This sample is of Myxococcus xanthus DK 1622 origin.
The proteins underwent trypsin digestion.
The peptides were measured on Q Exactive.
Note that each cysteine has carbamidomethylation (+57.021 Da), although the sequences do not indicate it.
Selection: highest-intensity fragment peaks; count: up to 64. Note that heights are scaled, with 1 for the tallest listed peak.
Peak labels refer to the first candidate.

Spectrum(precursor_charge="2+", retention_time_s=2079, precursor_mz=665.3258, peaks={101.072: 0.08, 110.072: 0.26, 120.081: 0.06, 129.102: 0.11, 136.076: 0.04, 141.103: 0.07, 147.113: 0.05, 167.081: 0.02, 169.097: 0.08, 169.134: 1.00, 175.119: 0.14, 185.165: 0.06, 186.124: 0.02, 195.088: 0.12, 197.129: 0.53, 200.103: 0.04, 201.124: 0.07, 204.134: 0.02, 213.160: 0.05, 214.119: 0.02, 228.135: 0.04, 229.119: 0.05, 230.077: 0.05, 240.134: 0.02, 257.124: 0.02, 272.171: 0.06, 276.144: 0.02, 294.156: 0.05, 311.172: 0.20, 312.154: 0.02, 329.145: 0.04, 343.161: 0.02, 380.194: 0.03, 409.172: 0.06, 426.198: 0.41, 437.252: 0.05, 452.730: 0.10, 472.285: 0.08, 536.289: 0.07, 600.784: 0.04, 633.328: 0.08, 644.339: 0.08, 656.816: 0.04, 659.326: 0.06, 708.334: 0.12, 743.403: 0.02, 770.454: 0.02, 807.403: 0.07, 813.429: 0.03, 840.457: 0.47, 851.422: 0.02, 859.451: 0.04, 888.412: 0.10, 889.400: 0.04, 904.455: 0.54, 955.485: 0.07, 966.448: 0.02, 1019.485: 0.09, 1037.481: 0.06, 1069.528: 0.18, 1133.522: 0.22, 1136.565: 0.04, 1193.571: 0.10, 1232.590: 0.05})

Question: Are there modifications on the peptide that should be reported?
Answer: Yes. Reportable: oxidation on M9.

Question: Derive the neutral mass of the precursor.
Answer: 1328.637 Da, calculated as (m/z − 1.00728) × 2.

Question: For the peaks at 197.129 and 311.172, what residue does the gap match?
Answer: gap=114.043; residue=asparagine (N); residue mass=114.043

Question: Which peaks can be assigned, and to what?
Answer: 175.119 y1, 536.289 y4, 708.334 y6, 807.403 y7, 904.455 y8, 452.730 y8²⁺, 1019.485 y9, 1133.522 y10, 1232.590 y11, 197.129 b2, 311.172 b3, 426.198 b4, 472.285 y4-CH4SO, 644.339 y6-CH4SO, 743.403 y7-CH4SO, 840.457 y8-CH4SO, 955.485 y9-CH4SO, 1069.528 y10-CH4SO, 409.172 b4-NH3, 169.134 a2, 633.328 precursor-CH4SO²⁺, 656.816 precursor-NH3²⁺, 186.124 internal VN-CO, 214.119 internal VN, 230.077 internal ND, 312.154 internal DPV, 329.145 internal VND

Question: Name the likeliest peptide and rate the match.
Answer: PVNDPVGDM(+15.99)LTR
Certainty: 0.99